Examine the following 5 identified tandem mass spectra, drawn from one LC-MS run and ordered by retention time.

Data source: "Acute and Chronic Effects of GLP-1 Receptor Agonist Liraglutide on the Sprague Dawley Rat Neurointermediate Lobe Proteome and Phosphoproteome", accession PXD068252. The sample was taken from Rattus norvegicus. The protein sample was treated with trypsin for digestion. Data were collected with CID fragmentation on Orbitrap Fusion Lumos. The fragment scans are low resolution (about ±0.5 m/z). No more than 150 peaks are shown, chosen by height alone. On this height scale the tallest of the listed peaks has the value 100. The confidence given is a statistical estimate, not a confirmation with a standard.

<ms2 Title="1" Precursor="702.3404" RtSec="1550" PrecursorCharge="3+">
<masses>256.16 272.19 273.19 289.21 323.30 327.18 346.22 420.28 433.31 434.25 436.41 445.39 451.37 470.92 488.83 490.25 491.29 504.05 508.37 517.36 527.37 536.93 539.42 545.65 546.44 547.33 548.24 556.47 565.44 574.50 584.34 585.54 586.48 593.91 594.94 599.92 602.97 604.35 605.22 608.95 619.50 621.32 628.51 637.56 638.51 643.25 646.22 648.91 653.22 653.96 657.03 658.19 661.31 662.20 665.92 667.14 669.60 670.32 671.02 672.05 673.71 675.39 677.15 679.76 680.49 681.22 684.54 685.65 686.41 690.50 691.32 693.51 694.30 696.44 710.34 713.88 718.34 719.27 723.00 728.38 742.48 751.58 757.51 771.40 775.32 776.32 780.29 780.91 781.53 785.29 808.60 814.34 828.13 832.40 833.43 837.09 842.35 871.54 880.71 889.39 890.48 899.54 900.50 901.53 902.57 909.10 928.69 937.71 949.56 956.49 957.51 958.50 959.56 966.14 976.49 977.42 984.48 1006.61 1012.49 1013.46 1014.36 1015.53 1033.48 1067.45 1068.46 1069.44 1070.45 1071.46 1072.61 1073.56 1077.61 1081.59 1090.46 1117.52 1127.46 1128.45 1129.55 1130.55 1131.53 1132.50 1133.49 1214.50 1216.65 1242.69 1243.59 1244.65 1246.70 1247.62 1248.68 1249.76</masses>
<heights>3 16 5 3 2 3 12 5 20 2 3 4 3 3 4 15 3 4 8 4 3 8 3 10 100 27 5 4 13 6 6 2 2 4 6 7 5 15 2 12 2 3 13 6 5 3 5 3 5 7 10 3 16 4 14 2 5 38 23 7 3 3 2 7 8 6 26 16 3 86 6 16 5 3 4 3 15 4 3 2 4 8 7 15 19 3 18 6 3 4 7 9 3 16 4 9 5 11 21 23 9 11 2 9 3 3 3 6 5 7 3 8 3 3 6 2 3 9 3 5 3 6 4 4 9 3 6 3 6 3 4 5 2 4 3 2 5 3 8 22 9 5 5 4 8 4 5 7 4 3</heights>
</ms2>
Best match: (tmtpro)-QIPGGGSGGGGSGGGGGGGGSGGGR (very high)
Peak assignments: 272.19 (y3-NH3), 289.21 (y3), 346.22 (y4), 433.31 (b1 or y5), 490.25 (y6), 491.29 (y6 iso1), 545.65 (y16 2+), 546.44 (b2), 547.33 (y7), 548.24 (y7 iso1), 565.44 (y17-H2O 2+ or b11 2+), 604.35 (y8), 605.22 (y8 iso1), 608.95 (b12 2+), 628.51 (b13-H2O 2+), 657.03 (b14-H2O 2+), 661.31 (y9), 662.20 (y9 iso1), 665.92 (b14 2+ or y20-H2O 2+), 718.34 (y10), 719.27 (y10 iso1), 751.58 (b17 2+), 757.51 (b5), 775.32 (y11), 776.32 (y11 iso1), 780.29 (y23 2+ or b18 2+), 814.34 (y12-H2O or b6), 832.40 (y12), 833.43 (y12 iso1), 837.09 (y24 2+ or b20 2+), 871.54 (b21-H2O 2+), 880.71 (b21 2+), 889.39 (y13), 890.48 (y13 iso1), 901.53 (b7), 902.57 (b7 iso1), 976.49 (y14), 977.42 (y14 iso1), 1033.48 (y15), 1072.61 (b10), 1073.56 (b10 iso1), 1090.46 (y16), 1216.65 (b12)

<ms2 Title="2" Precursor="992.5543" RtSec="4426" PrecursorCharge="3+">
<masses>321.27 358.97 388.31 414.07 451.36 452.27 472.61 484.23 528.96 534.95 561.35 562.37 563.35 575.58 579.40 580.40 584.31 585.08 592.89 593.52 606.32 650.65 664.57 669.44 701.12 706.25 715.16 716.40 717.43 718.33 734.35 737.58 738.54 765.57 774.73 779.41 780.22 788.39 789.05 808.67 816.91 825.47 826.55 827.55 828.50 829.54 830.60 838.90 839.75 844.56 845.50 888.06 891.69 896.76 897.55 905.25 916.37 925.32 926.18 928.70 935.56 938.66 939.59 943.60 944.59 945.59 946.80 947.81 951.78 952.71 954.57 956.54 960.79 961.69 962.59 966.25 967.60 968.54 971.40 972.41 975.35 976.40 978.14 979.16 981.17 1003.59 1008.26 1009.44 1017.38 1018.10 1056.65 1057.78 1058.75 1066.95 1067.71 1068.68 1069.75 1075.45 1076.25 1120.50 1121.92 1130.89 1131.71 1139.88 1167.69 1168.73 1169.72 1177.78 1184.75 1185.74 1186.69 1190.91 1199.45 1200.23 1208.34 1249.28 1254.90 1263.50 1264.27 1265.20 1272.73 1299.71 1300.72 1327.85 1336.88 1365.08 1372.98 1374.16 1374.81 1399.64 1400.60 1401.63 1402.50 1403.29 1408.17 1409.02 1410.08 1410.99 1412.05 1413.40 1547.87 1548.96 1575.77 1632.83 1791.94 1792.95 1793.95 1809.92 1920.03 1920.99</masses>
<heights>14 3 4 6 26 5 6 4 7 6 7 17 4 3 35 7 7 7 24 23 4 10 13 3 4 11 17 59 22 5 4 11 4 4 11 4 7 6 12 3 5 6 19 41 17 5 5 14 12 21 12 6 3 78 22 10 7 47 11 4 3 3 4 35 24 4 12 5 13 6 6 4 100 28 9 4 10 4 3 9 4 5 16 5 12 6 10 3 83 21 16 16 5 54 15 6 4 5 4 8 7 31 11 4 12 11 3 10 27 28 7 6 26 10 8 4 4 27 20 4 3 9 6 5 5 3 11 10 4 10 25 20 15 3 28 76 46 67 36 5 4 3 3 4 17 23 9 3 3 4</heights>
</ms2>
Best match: (tmtpro)-K(tmtpro)TETVC(cam)TFTDGALVQHQK(tmtpro) (very high)
Peak assignments: 451.36 (y1), 452.27 (y1 iso1), 534.95 (b4 2+), 561.35 (y2-H2O), 562.37 (y2-NH3), 563.35 (y2-NH3 iso1), 579.40 (y2), 580.40 (y2 iso1), 592.89 (y8 2+), 650.65 (y9 2+), 664.57 (b6 2+), 701.12 (y10 2+), 715.16 (b7 2+), 716.40 (y3), 717.43 (y3 iso1), 737.58 (b1), 738.54 (b1 iso1), 774.73 (y11 2+), 826.55 (y4-H2O), 838.90 (b9 2+), 844.56 (y4), 845.50 (y4 iso1), 896.76 (b10 2+), 905.25 (y13 2+), 925.32 (b11 2+), 939.59 (a3), 943.60 (y5), 944.59 (y5 iso1), 954.57 (y14 2+), 960.79 (b12 2+), 967.60 (b3), 968.54 (b3 iso1), 1008.26 (b13-H2O 2+), 1017.38 (b13 2+), 1056.65 (y6), 1066.95 (b14 2+), 1130.89 (b15 2+), 1167.69 (b5 or y8-NH3), 1184.75 (y8), 1199.45 (b16 2+), 1263.50 (b17 2+), 1299.71 (y9), 1300.72 (y9 iso1), 1327.85 (b6), 1547.87 (y11), 1548.96 (y11 iso1), 1791.94 (b10), 1792.95 (b10 iso1), 1920.03 (b12), 1920.99 (b12 iso1)

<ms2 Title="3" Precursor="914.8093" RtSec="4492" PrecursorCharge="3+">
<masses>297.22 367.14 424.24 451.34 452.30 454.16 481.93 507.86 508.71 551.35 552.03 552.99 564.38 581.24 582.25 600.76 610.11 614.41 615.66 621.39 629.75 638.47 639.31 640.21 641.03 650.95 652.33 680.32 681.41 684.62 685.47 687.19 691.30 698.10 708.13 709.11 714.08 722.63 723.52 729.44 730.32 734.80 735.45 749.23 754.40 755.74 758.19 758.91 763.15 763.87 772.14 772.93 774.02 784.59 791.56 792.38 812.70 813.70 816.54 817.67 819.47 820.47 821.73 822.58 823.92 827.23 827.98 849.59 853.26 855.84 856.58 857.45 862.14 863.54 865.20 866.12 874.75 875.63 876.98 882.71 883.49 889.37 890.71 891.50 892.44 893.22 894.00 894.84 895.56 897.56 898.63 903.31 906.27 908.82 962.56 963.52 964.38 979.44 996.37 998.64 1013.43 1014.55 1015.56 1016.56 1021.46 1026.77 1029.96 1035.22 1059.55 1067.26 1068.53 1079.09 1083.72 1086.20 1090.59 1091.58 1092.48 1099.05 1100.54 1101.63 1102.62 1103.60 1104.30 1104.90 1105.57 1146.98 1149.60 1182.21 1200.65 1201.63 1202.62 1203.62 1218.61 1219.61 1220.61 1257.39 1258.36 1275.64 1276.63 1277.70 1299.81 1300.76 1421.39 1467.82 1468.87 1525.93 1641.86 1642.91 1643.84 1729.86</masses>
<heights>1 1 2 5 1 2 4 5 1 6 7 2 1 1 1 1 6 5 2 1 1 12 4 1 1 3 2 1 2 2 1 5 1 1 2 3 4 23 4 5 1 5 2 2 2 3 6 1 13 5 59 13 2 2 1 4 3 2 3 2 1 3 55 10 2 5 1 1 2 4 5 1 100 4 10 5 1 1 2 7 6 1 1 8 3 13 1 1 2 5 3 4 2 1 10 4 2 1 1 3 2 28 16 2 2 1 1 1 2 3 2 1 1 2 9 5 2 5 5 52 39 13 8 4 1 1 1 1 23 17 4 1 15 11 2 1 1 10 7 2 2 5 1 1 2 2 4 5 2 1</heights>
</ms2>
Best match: (tmtpro)-QEEEAAQQGPAVVSPTSDYK(tmtpro) (very high)
Peak assignments: 451.34 (y1), 452.30 (y1 iso1), 507.86 (y6 2+), 551.35 (y7 2+), 614.41 (y2), 638.47 (b9 2+), 722.63 (b11 2+), 729.44 (y3), 730.32 (y3 iso1), 763.15 (y12 2+ or b12-H2O 2+), 772.14 (b12 2+), 816.54 (y4), 817.67 (y4 iso1), 820.47 (b4), 821.73 (b13 2+), 865.20 (b14 2+), 891.50 (b5), 892.44 (b5 iso1), 998.64 (b17-H2O 2+), 1014.55 (y6), 1015.56 (y6 iso1), 1090.59 (b7), 1091.58 (b7 iso1), 1101.63 (y7), 1102.62 (y7 iso1), 1200.65 (y8), 1218.61 (b8), 1219.61 (b8 iso1), 1275.64 (b9), 1276.63 (b9 iso1), 1641.86 (b13)

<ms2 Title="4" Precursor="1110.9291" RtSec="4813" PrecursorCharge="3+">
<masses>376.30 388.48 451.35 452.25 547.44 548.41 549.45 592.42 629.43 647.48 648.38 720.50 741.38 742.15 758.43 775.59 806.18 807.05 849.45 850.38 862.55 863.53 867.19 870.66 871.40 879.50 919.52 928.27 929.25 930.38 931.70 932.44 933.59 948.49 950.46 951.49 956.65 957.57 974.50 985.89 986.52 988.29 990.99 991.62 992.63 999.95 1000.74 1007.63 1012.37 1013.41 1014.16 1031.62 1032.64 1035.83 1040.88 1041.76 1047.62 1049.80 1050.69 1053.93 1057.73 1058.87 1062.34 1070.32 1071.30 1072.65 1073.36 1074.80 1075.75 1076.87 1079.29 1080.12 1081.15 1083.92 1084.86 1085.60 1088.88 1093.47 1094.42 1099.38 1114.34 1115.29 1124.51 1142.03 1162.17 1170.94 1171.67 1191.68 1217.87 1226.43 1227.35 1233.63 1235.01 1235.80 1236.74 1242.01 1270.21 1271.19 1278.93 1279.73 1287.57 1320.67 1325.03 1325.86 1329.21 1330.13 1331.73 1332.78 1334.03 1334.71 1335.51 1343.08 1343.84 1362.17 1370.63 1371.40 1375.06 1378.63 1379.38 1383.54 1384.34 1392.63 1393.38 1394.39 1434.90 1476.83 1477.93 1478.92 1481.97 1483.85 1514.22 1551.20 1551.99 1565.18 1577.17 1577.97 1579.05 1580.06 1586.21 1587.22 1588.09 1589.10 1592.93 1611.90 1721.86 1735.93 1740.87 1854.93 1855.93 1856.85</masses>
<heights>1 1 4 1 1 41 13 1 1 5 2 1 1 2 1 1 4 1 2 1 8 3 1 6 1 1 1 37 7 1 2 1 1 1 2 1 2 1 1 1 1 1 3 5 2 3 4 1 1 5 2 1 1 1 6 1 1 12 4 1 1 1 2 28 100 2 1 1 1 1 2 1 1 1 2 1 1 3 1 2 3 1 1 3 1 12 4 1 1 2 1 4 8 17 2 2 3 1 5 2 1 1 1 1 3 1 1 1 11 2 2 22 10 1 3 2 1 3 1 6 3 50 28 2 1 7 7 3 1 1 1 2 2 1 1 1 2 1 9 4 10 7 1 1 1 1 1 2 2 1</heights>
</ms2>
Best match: (tmtpro)-ASEQETVK(tmtpro)EEDGSVELESQVPK(tmtpro) (very high)
Peak assignments: 451.35 (y1), 452.25 (y1 iso1), 548.41 (y2), 549.45 (y2 iso1), 647.48 (y3), 648.38 (y3 iso1), 806.18 (b9 2+), 849.45 (b5), 850.38 (b5 iso1), 862.55 (y5), 863.53 (y5 iso1), 870.66 (b10 2+), 928.27 (b11 2+), 950.46 (b6), 951.49 (b6 iso1), 991.62 (y6), 992.63 (y6 iso1), 999.95 (b13 2+), 1049.80 (b14 2+), 1114.34 (b15 2+), 1170.94 (b16 2+), 1235.01 (b17 2+), 1278.93 (b18 2+), 1334.03 (b19-H2O 2+ or b19-NH3 2+), 1343.08 (b19 2+), 1392.63 (b20 2+), 1476.83 (y11), 1477.93 (y11 iso1)

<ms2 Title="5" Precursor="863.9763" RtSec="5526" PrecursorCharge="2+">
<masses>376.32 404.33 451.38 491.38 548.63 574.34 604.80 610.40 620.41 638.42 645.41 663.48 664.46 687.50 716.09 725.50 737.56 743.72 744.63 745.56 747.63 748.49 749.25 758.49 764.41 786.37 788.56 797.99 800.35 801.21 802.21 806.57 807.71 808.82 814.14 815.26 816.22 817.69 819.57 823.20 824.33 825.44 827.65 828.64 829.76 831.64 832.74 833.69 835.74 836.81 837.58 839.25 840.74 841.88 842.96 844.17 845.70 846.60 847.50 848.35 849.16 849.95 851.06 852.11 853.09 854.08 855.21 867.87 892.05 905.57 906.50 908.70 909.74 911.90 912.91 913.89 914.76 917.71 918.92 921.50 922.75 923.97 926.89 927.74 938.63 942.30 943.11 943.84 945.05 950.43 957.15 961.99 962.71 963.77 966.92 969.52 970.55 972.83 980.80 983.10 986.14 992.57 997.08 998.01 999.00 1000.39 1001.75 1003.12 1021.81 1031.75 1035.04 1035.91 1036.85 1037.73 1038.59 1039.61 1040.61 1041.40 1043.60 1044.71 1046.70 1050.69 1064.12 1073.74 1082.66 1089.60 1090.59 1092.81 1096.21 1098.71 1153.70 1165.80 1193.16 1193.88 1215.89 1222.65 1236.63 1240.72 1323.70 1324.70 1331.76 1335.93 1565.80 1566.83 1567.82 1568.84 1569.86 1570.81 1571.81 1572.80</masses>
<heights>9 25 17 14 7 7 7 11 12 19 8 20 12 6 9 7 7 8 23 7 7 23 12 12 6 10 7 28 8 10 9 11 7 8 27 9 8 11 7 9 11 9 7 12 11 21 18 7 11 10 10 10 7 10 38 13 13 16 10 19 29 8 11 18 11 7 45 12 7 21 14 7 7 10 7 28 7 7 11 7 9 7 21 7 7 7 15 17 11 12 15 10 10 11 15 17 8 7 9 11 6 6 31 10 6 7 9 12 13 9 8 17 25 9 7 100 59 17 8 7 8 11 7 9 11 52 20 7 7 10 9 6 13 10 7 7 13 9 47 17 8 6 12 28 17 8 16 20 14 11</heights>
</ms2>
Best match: (tmtpro)-VSFPAYLASPAGSR (high)
Peak assignments: 376.32 (a1), 404.33 (b1), 491.38 (b2), 574.34 (y6), 610.40 (a3), 620.41 (b3-H2O), 638.42 (b3), 645.41 (y7), 758.49 (y8), 788.56 (b5-H2O), 806.57 (b5), 807.71 (b5 iso1), 855.21 (precursor-H2O 2+), 921.50 (y9), 969.52 (b6), 970.55 (b6 iso1), 992.57 (y10), 1082.66 (b7), 1089.60 (y11), 1090.59 (y11 iso1), 1153.70 (b8), 1222.65 (b9-H2O), 1236.63 (y12), 1240.72 (b9), 1323.70 (y13), 1324.70 (y13 iso1)